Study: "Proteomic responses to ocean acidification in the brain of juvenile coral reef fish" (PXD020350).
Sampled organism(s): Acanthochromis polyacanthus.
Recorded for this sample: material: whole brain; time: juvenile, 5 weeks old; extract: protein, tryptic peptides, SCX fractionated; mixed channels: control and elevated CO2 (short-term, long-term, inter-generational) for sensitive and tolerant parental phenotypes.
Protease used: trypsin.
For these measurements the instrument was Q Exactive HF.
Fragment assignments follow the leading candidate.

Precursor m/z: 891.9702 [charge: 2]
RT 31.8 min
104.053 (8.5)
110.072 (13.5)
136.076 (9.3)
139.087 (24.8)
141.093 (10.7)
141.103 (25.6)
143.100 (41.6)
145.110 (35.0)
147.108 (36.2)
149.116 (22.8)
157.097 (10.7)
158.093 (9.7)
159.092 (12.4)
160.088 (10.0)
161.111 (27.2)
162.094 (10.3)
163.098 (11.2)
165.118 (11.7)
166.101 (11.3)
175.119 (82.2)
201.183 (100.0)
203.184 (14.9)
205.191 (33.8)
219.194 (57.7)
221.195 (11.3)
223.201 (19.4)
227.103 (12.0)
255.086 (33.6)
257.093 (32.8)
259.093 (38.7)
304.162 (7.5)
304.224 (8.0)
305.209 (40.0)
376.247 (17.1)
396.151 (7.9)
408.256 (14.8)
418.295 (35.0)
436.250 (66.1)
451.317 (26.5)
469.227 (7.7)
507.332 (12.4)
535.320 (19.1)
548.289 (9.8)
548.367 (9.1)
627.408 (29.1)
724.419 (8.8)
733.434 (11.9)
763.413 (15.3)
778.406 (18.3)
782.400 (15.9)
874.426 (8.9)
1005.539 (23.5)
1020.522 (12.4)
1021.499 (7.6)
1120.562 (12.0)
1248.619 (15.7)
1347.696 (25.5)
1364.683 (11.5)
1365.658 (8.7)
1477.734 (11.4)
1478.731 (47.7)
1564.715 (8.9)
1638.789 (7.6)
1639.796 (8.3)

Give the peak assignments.
y1 +R: 175.119
y2 +E: 304.162
y6: 763.413
y8 +LE: 1005.539
y9 +D: 1120.562
y10 +Q: 1248.619
y11 +V: 1347.696
b1 +[iTRAQ8plex]-M: 436.250
b2 +V: 535.320
b4 +QD: 778.406
b6 +LE: 1020.522
y1-17: 158.093
y7-18: 874.426
a1: 408.256
a2: 507.332
imm M: 104.053

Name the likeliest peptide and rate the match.
[iTRAQ8plex]-MVQDLEFAQIER (firm)

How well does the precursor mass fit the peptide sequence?
The expected m/z is 891.9717, making the error -1.7 ppm.

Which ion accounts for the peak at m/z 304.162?
m/z 304.162, ion y2, the last 2 residues (ER), charge 1+.